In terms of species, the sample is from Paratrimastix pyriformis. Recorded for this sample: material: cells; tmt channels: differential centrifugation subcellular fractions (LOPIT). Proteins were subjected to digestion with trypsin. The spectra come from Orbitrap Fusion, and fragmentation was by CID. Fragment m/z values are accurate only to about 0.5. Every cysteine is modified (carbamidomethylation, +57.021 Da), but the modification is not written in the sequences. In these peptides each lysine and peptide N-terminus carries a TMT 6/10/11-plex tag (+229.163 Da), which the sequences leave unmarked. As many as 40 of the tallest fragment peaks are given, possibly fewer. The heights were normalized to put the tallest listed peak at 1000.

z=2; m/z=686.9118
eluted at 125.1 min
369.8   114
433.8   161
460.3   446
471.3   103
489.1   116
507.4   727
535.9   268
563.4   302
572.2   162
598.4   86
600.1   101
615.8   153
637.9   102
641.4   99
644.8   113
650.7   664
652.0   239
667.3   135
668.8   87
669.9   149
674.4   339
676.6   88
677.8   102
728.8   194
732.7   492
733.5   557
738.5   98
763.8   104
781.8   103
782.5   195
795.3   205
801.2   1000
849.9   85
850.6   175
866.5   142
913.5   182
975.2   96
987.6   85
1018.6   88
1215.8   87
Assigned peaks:
y4: 460.3
b4: 598.4
p-H2O++: 677.8
b6: 913.5
y8: 987.6
Putative peptide: GVVLWELATR
Certainty: tentative, 40%
Other candidates: other, tentative, 60%
Neutral mass: 1371.809 Da